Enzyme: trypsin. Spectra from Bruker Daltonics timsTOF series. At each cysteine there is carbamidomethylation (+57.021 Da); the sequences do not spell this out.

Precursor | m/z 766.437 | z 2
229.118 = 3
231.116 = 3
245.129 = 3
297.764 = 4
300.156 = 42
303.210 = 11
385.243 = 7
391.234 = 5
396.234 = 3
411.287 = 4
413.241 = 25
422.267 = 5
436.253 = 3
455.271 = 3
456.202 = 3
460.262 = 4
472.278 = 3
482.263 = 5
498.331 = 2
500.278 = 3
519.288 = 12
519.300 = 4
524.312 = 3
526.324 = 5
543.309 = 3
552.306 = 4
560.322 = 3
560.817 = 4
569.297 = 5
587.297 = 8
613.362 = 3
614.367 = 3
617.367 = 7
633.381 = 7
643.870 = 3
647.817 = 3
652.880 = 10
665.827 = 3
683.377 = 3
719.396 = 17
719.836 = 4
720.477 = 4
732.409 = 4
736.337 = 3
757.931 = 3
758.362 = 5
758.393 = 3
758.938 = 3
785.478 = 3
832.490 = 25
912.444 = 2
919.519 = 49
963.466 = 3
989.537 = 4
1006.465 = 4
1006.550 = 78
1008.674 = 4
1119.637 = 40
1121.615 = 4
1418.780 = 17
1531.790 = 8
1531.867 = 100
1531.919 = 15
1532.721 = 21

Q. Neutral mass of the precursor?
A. 1530.859 Da, found by subtracting 1.00728 from the m/z and multiplying the difference by 2.

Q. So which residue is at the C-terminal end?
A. Arginine, i.e. R.

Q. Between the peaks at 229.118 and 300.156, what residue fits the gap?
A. A gap of 71.038 fits alanine (A), residue mass 71.037.

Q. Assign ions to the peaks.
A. 303.210 -> y2 +KR, 519.288 -> y4 +TD, 719.396 -> y6 +SI, 832.490 -> y7 +L, 919.519 -> y8 +S, 460.262 -> y8 2+, 1006.550 -> y9 +S, 1119.637 -> y10 +I, 560.322 -> y10 2+, 1418.780 -> y13 +DAI, 229.118 -> b2 +ID, 300.156 -> b3 +A, 413.241 -> b4 +I, 526.324 -> b5 +I, 613.362 -> b6 +S, 614.367 -> y5-H2O, 989.537 -> y9-NH3, 643.870 -> y12-NH3 2+, 385.243 -> a4, 498.331 -> a5, 757.931 -> p-NH3 2+, 1531.867 -> p

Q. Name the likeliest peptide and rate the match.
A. IDAIISSLSITDKR [near certain]

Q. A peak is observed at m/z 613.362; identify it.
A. That peak, m/z 613.362, is b6: the first 6 residues (IDAIIS), charge 1+.